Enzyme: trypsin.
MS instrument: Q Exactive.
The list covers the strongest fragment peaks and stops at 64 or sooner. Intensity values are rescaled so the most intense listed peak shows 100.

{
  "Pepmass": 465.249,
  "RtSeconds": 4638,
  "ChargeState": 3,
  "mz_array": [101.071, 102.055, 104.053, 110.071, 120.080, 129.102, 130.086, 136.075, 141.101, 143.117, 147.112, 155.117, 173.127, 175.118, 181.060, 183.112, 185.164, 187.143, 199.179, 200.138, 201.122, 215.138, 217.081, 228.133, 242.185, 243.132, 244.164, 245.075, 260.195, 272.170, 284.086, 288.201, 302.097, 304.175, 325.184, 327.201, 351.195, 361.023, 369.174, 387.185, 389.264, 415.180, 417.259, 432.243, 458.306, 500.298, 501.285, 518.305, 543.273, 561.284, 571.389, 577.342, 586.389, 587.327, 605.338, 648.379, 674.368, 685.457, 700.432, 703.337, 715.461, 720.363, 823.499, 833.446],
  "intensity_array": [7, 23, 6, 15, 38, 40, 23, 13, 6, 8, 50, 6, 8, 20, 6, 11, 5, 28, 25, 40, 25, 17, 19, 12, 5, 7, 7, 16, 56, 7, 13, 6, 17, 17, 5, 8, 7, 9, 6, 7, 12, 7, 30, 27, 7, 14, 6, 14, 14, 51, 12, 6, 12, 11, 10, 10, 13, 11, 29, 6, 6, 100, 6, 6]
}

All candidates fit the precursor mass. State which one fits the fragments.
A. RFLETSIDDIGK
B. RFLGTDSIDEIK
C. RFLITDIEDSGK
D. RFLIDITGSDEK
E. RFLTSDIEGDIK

Result: E, RFLTSDIEGDIK.

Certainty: 99%
Interpreted peaks:
720.363 b6
260.195 y2
561.284 y5
147.112 y1
129.102 y1-H2O
120.080 imm(F)
417.259 b3
187.143 internal LT-CO
432.243 y4
102.055 imm(E)
130.086 y1-NH3
215.138 internal LT
302.097 internal EGD
304.175 b2
543.273 y5-H2O
500.298 b4-H2O
518.305 b4
674.368 y6
284.086 internal EGD-H2O
389.264 a3
587.327 b5-H2O
605.338 b5
243.132 internal IE
415.180 internal DIEG
703.337 b6-NH3
577.342 a5
833.446 b7
242.185 y2-H2O